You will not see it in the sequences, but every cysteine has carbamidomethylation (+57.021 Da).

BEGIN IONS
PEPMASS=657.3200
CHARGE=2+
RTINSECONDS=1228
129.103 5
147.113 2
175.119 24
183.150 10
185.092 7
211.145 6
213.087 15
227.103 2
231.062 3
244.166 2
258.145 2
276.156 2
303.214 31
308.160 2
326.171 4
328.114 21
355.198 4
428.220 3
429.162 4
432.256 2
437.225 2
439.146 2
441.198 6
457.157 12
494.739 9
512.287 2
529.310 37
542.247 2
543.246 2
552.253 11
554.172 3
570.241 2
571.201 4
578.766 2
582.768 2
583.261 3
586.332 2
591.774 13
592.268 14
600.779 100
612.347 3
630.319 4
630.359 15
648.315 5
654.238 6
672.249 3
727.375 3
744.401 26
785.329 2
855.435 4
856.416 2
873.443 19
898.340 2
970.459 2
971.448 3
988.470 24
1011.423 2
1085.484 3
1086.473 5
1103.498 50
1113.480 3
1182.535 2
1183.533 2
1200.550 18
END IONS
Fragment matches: 600.78 [y_10^2+], 1103.50 [y_9], 529.31 [y_4], 303.21 [y_2], 744.40 [y_6], 988.47 [y_8], 175.12 [y_1], 328.11 [internal PDD], 873.44 [y_7], 1200.55 [y_10], 630.36 [y_5], 213.09 [internal PD], 592.27 [y_10-NH3^2+], 591.77 [y_10-H2O^2+], 457.16 [internal PDDE], 552.25 [y_9^2+], 183.15 [a_2], 494.74 [y_8^2+], 185.09 [internal PD-CO], 211.15 [b_2], 441.20 [b_4], 1086.47 [y_9-NH3], 648.32 [prec-H2O^2+], 571.20 [internal PDDEN], 355.20 [internal PEK], 326.17 [b_3], 855.44 [y_7-H2O], 672.25 [internal PDDENT], 727.38 [y_6-NH3], 971.45 [y_8-NH3], 1085.48 [y_9-H2O], 612.35 [y_5-H2O], 231.06 [internal DD], 428.22 [y_7-H2O^2+], 543.25 [y_9-H2O^2+], 437.23 [y_7^2+], 856.42 [y_7-NH3], 512.29 [y_4-NH3], 1183.53 [y_10-NH3], 542.25 [a_5], 258.15 [internal EK], 570.24 [b_5], 970.46 [y_8-H2O], 432.26 [y_3], 227.10 [internal PE], 308.16 [b_3-H2O], 1011.42 [b_9], 1182.54 [y_10-H2O], 785.33 [b_7]
Candidate peptides:
* LPDDENTPEKR (prob. 99%)
Mods: none
Mass error: -0.4 ppm
Intensity explained: 93%
Backbone bonds with an ion: 10 of 10
Protein: Recoverin (RCVRN, P35243)
Position in protein: 141-151
Precursor neutral mass: 1312.625 Da
Order not fixed by the main ion series: none

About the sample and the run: The biological source of the sample is Homo sapiens. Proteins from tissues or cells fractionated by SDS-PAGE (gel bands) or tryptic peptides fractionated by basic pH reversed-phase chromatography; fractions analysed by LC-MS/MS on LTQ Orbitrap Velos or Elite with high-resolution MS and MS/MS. Conditions of this sample: clinical group: histologically normal; time: adult; material: retina; extract: SDS-PAGE gel protein fractionation; method: gel fractionation, LTQ Orbitrap Elite; fraction: 20. Peptide fragmentation: HCD.